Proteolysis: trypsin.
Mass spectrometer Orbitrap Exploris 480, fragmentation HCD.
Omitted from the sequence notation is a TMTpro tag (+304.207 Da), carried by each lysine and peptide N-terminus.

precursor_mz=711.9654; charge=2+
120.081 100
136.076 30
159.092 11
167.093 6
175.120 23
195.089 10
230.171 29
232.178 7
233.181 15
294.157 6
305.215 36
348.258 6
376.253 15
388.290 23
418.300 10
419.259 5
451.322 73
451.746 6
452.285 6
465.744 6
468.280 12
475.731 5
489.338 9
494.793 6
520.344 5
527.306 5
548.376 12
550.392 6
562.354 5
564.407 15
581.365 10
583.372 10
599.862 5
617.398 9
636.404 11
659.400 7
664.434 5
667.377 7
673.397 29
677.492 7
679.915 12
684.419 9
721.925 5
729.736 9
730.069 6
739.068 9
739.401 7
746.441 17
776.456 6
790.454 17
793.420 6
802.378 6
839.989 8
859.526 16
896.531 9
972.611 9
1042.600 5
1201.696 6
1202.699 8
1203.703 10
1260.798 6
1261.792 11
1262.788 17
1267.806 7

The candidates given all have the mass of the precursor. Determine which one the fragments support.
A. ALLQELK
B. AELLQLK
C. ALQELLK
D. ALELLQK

Selected: C, ALQELLK. How many b and y ions match? 6 for A, 5 for B, 9 for C and 4 for D.

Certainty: 0.98
Labelled peaks:
m/z 305.22: whole tag
m/z 348.26: a1
m/z 376.25: b1
m/z 451.32: y1
m/z 489.34: b2
m/z 564.41: y2
m/z 617.40: b3
m/z 677.49: y3
m/z 746.44: b4
m/z 859.53: b5
m/z 972.61: b6